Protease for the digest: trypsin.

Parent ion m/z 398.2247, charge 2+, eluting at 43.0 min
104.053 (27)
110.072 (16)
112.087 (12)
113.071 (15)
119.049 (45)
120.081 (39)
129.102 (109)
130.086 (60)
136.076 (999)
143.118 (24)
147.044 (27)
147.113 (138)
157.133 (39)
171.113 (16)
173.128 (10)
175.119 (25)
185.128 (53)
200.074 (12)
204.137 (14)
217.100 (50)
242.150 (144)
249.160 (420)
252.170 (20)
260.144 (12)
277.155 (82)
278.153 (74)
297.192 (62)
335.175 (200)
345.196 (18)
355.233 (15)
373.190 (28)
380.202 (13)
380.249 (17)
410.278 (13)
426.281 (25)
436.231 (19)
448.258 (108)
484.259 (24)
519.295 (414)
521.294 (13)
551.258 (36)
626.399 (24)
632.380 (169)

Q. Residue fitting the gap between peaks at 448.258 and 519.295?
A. The two peaks differ by 71.037; this matches alanine (A), residue mass 71.037.

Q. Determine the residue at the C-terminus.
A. K = lysine.

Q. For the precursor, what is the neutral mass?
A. (m/z − 1.00728) × 2 = 794.435 Da.

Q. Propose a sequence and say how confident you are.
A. YLALGMK
How sure: high, 95%
Lower-ranked matches: YIALGMK [very low, 5%]
I/L variants: identical fragment masses.

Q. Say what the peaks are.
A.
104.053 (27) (M immonium)
110.072 (16) (?)
112.087 (12) (?)
113.071 (15) (?)
119.049 (45) (?)
120.081 (39) (?)
129.102 (109) (y1-H2O+)
130.086 (60) (y1-NH3+)
136.076 (999) (Y immonium)
143.118 (24) (LG-CO internal)
147.044 (27) (?)
147.113 (138) (y1+)
157.133 (39) (LA-CO internal)
171.113 (16) (LG internal)
173.128 (10) (?)
175.119 (25) (?)
185.128 (53) (LA internal)
200.074 (12) (?)
204.137 (14) (?)
217.100 (50) (?)
242.150 (144) (ALG internal)
249.160 (420) (a2+)
252.170 (20) (?)
260.144 (12) (y2-H2O+)
277.155 (82) (b2+)
278.153 (74) (y2+)
297.192 (62) (?)
335.175 (200) (y3+)
345.196 (18) (?)
355.233 (15) (LALG internal)
373.190 (28) (ALGM internal)
380.202 (13) (?)
380.249 (17) (?)
410.278 (13) (?)
426.281 (25) (?)
436.231 (19) (?)
448.258 (108) (y4+)
484.259 (24) (?)
519.295 (414) (y5+)
521.294 (13) (?)
551.258 (36) (?)
626.399 (24) (?)
632.380 (169) (y6+)

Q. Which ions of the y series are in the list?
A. y1, y2, y3, y4, y5 and y6.